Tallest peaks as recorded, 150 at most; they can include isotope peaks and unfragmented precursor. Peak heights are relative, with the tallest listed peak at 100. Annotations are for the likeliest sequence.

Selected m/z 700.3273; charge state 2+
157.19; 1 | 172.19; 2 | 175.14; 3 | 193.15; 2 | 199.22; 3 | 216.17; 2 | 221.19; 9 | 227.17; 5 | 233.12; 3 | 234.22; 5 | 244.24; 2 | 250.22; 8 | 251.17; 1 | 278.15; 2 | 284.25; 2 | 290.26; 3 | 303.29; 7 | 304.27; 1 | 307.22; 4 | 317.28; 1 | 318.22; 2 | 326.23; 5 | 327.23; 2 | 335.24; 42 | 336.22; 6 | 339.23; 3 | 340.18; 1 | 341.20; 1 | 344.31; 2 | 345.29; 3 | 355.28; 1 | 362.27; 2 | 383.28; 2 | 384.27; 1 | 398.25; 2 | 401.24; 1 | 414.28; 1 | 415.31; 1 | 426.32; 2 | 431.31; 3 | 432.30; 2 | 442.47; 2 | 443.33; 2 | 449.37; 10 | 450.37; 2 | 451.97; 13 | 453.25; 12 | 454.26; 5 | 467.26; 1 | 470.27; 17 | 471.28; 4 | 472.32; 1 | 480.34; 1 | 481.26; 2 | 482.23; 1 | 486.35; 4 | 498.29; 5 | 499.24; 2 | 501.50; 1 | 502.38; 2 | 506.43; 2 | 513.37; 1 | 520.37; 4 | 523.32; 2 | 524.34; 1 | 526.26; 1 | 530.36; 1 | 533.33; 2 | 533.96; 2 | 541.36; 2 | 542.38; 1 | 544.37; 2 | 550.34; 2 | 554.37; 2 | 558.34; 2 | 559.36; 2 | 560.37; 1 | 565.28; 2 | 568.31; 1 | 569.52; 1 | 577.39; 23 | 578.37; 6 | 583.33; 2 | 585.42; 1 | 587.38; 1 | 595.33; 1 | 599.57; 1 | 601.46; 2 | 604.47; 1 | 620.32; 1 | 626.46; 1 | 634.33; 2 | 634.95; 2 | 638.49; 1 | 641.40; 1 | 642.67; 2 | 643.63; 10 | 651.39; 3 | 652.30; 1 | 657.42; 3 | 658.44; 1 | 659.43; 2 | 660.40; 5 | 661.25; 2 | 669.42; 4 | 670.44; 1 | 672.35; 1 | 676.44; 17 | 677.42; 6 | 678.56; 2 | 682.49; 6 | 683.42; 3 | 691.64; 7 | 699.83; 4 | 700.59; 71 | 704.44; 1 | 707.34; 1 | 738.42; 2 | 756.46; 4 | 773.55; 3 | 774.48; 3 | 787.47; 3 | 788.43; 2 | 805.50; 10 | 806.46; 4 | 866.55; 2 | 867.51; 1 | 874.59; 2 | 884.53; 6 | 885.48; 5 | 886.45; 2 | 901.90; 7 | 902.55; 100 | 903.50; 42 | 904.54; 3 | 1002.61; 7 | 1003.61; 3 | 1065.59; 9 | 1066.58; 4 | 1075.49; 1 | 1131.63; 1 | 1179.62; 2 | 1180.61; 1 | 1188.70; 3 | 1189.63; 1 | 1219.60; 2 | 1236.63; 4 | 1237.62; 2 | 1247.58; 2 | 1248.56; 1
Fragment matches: [(902.55, "y9"), (903.50, "y9 isotope"), (335.24, "b3"), (577.39, "y6"), (676.44, "y7"), (470.27, "a4"), (451.97, "y9^2"), (449.37, "y4"), (805.50, "y8"), (1065.59, "y10"), (221.19, "b2"), (884.53, "y9-H2O"), (677.42, "y7 isotope"), (498.29, "b4"), (234.22, "y2"), (520.37, "y5"), (1066.58, "y10 isotope"), (307.22, "a3"), (787.47, "y8-H2O"), (345.29, "y3-NH3"), (431.31, "y4-H2O"), (362.27, "y3"), (533.33, "y10^2"), (216.17, "y2-H2O"), (344.31, "y3-H2O"), (1179.62, "y11"), (499.24, "b4 isotope"), (450.37, "y4 isotope"), (1180.61, "y11 isotope")]
Suggested sequence: YGNYPEVGASQSK (0.99)
PTMs: none
Molecular formula: C61H90N16O22
Calculated monoisotopic mass: 1398.6416 Da
Explained intensity: 49%
Bond coverage: 10 of 12
Stretches of unproven order: Y1-G2, S12-K13

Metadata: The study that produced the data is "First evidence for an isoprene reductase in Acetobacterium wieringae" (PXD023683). Sample conditions: organism: enrichment culture (Acetobacterium wieringae and Comamonas sp.); material: cells; medium: H2/bicarbonate minimal medium; treatment: no isoprene; time: 10 days. The protease here was trypsin. For these measurements the instrument was Orbitrap Fusion Lumos and fragmentation was done by HCD. Fragment m/z values are accurate only to about 0.5.